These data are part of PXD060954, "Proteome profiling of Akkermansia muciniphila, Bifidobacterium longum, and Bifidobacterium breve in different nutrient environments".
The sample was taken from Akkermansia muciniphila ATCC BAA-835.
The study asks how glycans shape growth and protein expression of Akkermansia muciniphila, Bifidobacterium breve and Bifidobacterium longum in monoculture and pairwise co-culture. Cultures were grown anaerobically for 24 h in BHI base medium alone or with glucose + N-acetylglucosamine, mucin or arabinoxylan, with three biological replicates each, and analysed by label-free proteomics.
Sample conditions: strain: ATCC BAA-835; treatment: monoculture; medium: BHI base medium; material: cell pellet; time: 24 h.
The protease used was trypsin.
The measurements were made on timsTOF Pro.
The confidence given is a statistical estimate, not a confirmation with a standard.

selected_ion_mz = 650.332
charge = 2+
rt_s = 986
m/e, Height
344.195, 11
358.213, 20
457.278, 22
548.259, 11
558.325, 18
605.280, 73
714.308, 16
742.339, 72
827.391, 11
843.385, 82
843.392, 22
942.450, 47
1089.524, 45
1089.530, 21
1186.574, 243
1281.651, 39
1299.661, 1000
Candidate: IPFVTHGGGGMAR, probability 0.99
Mods: none | Formula: C57H90N18O15S | Calculated mass: 1298.6554 Da | Intensity explained: 90% | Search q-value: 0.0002 | Source protein: Flavodoxin-like domain-containing protein (Amuc_1804, B2UN11) | Observed mass: 1298.649 Da | Peptide ends: one end was not made by the enzyme | Order not shown by the fragments: G8-R13
Ions assigned: int. PFV = 344.195, b3 = 358.213, b4 = 457.278, y6 = 548.259, b5 = 558.325, y7 = 605.280, y8 = 742.339, y9 = 843.392, y10 = 942.450, y11 = 1089.524, y12 = 1186.574, prec = 1299.661